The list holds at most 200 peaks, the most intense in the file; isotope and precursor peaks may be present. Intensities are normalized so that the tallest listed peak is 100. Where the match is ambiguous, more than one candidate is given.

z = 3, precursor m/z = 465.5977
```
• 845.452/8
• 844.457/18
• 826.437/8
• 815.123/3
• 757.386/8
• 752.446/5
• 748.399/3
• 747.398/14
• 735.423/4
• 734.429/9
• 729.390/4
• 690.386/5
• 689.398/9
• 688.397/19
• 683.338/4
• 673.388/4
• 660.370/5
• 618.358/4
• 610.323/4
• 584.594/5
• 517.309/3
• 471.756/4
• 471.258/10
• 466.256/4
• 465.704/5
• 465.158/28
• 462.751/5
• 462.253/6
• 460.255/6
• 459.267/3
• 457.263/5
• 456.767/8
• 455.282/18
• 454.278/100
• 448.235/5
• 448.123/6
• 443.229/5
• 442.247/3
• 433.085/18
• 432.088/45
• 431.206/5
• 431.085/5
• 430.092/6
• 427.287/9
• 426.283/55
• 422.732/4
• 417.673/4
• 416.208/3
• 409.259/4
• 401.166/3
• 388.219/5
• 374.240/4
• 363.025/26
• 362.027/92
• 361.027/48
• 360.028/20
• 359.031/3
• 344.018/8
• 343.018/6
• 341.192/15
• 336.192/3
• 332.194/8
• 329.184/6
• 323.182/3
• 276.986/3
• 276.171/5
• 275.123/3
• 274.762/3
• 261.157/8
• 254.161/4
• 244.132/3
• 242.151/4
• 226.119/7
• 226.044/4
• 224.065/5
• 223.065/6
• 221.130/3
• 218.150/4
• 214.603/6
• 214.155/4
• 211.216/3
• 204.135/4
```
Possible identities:
1) RPSLPPSK[Lactyl]QANK: 0.90
Theoretical neutral mass: 1393.7678 Da
Precursor mass error: +2.5 ppm
Bonds covered: 9 of 11
Protein match: Zinc finger CCCH domain-containing protein 14 (ZC3H14, Q6PJT7)
Position in protein: 341-352
Taxon: Homo sapiens
Order taken from the database: R1-P2, N11-K12
Peak assignments: 261.157 y2, 332.194 y3, 460.255 y4, 660.370 y5, 747.398 y6, 844.457 y7, 422.732 y7^2, 471.258 y8^2, 254.161 b2, 341.192 b3, 454.278 b4, 276.171 b5^2, 735.423 b7, 244.132 y2-17, 443.229 y4-17, 729.390 y6-18, 826.437 y7-18, 462.253 y8-18^2, 323.182 b3-18, 459.267 b8-18^2, 426.283 a4, 610.323 int. PPSK[Lactyl]Q, 427.287 a4 isotope, 455.282 b4 isotope, 462.751 y8-18^2 isotope, 471.756 y8^2 isotope, 748.399 y6 isotope

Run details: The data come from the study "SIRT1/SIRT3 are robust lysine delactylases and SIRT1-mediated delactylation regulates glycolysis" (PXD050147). Origin (species): Homo sapiens. The study asks whether the sirtuins SIRT1 and SIRT3 remove lysine lactylation (Kla) and which proteins they target. Proteins from wild-type, SIRT1 knockout and SIRT3 knockout HepG2 cells were digested, and lactylated or acetylated peptides were enriched with pan-specific antibodies and quantified. Conditions of this sample: strain: HepG2; material: cells; health: hepatoblastoma; genotype: SIRT1 knockout; extract: lysine lactylation peptide enrichment (pan anti-Kla). Proteins were digested with trypsin. Mass spectrometer Q Exactive HF, fragmentation HCD.